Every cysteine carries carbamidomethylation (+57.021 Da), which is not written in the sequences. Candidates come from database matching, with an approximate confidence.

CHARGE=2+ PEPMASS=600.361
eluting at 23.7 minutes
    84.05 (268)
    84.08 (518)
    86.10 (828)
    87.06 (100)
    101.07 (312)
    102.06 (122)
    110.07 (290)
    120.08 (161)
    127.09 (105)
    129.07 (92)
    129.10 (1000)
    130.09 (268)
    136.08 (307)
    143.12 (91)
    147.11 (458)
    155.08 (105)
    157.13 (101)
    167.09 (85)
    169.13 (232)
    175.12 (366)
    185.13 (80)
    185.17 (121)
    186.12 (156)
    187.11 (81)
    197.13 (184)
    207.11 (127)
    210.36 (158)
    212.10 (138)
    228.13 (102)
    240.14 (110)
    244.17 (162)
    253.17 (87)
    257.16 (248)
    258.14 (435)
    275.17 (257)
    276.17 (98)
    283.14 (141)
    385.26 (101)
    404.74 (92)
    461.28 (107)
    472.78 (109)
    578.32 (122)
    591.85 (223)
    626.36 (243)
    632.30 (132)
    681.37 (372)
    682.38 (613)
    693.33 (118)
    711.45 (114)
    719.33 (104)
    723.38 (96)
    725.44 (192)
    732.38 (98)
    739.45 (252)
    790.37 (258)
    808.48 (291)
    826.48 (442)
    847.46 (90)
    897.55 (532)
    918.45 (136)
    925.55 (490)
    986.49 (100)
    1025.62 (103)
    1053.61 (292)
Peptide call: LRGEGILSVQK 99%
Calculated mass: 1198.7034 Da | Share of listed intensity explained: 56% | Backbone bonds with an ion: 5 of 10 | From protein: E1 ubiquitin-activating enzyme (TGGT1_290290, S7UQ93) | Residues: 679-689 | Organism: Toxoplasma gondii | Measured neutral mass: 1198.707 Da | Order not shown by the fragments: L1-I6
Ions assigned: y1-H2O 129.10, immonium L/I 86.10, a9 897.55, immonium K-NH3 84.08, b9 925.55, y1 147.11, b8 826.48, y2-NH3 258.14, immonium Q 101.07, b10 1053.61, b8-H2O 808.48, y1-NH3 130.09, immonium E-H2O 84.05, y2 275.17, b7 739.45, y2-H2O 257.16, b6 626.36, precursor-NH3++ 591.85, immonium E 102.06, a7 711.45, y4 461.28, a10 1025.62, b8-H2O++ 404.74, b2-NH3 253.17

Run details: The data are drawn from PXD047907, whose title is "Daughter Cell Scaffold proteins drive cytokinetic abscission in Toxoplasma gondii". The sample material stems from Toxoplasma gondii GT1. Sample details: material: tachyzoites. The digest was prepared with trypsin. Instrument for these spectra: Q Exactive.